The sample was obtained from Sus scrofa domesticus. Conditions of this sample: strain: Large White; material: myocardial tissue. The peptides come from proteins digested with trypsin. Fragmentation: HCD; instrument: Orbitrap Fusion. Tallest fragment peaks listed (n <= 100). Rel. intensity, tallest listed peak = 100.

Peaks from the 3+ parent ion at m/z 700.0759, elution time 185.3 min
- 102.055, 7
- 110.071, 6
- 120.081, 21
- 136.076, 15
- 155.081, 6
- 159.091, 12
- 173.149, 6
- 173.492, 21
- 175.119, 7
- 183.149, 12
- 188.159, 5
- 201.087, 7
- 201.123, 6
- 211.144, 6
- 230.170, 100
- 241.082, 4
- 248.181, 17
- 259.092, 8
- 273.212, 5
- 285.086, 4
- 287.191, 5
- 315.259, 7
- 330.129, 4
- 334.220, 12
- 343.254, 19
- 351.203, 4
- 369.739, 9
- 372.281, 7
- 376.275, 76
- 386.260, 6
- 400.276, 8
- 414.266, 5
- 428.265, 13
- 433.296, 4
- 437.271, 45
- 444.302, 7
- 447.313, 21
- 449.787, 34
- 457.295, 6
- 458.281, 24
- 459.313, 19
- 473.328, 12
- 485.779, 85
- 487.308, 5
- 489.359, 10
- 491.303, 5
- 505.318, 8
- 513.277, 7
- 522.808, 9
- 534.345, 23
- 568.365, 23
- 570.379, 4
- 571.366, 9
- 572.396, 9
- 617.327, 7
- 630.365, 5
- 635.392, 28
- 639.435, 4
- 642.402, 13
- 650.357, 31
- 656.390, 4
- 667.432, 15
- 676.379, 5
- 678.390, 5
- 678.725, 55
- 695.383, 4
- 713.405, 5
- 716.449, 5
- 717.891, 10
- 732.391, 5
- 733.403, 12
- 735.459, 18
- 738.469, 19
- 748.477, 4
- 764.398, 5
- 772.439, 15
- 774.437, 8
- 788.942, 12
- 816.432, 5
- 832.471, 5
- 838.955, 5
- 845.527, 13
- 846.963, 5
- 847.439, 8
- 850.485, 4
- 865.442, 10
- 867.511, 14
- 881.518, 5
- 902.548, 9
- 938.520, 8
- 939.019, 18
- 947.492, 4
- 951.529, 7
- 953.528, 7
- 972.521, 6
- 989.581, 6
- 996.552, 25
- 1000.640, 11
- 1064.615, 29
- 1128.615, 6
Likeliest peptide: (+229.16)-LPQVAEEISGPLTSAK(+229.16)
Match probability: 99%
Next best: -
Molecular formula: C88[13C]8H162N20[15N]2O29; Intensity explained: 32%; Backbone bonds with an ion: 14 of 15; Observed mass: 2097.206 Da
Matched peaks: 102.055 -> imm(E), 230.170 -> whole tag, 315.259 -> a1, 330.129 -> internal-AEE, 343.254 -> b1, 376.275 -> y1, 414.266 -> y6-18^2, 447.313 -> y2, 534.345 -> y3, 568.365 -> b3, 635.392 -> y4, 639.435 -> a4, 667.432 -> b4, 738.469 -> b5, 748.477 -> y5, 845.527 -> y6, 850.485 -> b6-17, 867.511 -> b6, 902.548 -> y7, 989.581 -> y8, 996.552 -> b7